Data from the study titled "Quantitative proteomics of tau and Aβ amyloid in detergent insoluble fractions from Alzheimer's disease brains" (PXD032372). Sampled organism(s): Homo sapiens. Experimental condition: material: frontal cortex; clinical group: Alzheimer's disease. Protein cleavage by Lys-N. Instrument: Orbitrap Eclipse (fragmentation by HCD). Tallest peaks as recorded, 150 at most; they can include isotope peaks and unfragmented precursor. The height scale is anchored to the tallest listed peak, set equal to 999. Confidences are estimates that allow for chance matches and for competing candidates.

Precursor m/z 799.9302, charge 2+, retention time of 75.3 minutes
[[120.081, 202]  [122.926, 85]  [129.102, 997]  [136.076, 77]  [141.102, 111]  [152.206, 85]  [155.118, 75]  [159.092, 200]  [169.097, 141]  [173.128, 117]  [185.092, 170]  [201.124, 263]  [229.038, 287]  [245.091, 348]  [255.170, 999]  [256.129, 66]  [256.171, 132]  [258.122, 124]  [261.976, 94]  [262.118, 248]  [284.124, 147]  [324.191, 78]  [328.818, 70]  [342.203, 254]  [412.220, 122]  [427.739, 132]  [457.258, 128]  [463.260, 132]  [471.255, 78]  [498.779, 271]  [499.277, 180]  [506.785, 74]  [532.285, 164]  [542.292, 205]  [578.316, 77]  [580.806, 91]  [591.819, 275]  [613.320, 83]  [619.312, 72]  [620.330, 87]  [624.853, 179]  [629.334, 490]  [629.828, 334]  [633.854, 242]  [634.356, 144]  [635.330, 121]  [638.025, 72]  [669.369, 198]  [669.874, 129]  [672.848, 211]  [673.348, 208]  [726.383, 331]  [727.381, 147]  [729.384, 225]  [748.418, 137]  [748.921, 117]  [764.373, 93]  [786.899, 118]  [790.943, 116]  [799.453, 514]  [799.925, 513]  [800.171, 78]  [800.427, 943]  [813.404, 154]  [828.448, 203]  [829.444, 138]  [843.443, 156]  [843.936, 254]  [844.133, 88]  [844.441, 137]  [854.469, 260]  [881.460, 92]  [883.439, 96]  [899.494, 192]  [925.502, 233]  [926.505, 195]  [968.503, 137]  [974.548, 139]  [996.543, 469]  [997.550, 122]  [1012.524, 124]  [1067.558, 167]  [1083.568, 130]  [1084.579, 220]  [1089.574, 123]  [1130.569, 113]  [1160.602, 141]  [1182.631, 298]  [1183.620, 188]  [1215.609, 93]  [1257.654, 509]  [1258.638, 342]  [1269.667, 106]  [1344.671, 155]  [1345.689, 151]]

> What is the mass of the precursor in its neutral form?
1597.846 Da [(m/z − 1.00728) × 2].

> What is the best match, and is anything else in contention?
1. (ac)-VLSPADKTNVKAAWG [99%]

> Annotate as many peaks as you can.
immonium W 159.092
b2 255.170
int SPA 256.129
b2 isotope 256.171
y2 262.118
int PAD 284.124
b3-18 324.191
b3 342.203
int PADK 412.220
b8^2+ 427.739
int KAAW 457.258
y5 532.285
y11^2+ 580.806
y12-18^2+ 620.330
b12-18^2+ 624.853
y12^2+ 629.334
b12^2+ 633.854
b12^2+ isotope 634.356
b13^2+ 669.369
b13^2+ isotope 669.874
y13^2+ 672.848
y13^2+ isotope 673.348
y14^2+ 729.384
prec^2+ 799.925
prec^2+ isotope 800.427
y8-18 828.448
b8 854.469
b9 968.503
y9 974.548
b10 1067.558
y10 1089.574
y11 1160.602
y12 1257.654
y13 1344.671

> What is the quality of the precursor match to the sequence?
m/z (calc) = 799.9305; error = -0.3 ppm.

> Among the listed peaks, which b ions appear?
b2, b3, b8, b9, b10, b12 and b13.